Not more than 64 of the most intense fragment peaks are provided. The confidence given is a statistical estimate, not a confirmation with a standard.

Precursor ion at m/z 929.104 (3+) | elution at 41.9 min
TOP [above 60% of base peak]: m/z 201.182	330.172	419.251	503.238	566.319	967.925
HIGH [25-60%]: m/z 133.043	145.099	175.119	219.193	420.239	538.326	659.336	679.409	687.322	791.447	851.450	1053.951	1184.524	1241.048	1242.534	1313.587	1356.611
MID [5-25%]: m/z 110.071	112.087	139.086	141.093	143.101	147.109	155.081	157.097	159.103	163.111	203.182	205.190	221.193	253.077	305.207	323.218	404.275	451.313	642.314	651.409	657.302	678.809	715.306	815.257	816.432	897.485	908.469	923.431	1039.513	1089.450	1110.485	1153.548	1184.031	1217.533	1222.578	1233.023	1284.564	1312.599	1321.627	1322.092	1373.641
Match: [iTRAQ8plex]-NFIGDGMNC[Carbamidomethyl]VPGITC[Carbamidomethyl]ADRPC[Carbamidomethyl]AR, 0.99
Mods: an iTRAQ 8-plex tag on the N-terminus, carbamidomethylation on C9, carbamidomethylation on C15 and carbamidomethylation on C20; Explained intensity: 60%; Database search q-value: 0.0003; Source protein: Putative Thrombospondin-3 (C7M84_018442, A0A3R7PYP1)
Peak assignments: [(419.251, "b1"), (330.172, "y5^2"), (967.925, "y17^2"), (503.238, "y4"), (566.319, "b2"), (1356.611, "y12-NH3"), (175.119, "y1"), (659.336, "y5"), (687.322, "y12^2"), (679.409, "b3"), (851.450, "b5"), (538.326, "a2"), (1313.587, "b9"), (1184.524, "y21^2 M+1"), (133.043, "imm. C(cam)"), (1053.951, "y19^2"), (1110.485, "y20^2"), (1039.513, "b7"), (923.431, "parent-NH3^3"), (908.469, "b6"), (1089.450, "y9-NH3"), (642.314, "y5-NH3"), (112.087, "imm. R-NH3"), (1184.031, "y21^2"), (678.809, "y12-NH3^2"), (155.081, "int PG"), (1373.641, "y12"), (651.409, "a3"), (1153.548, "b8")]

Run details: The sample material stems from Penaeus vannamei. Sample details: material: hepatopancreas; treatment: white spot syndrome virus infection; time: 12 h post infection. The peptides come from proteins digested with trypsin. Measured on Q Exactive HF.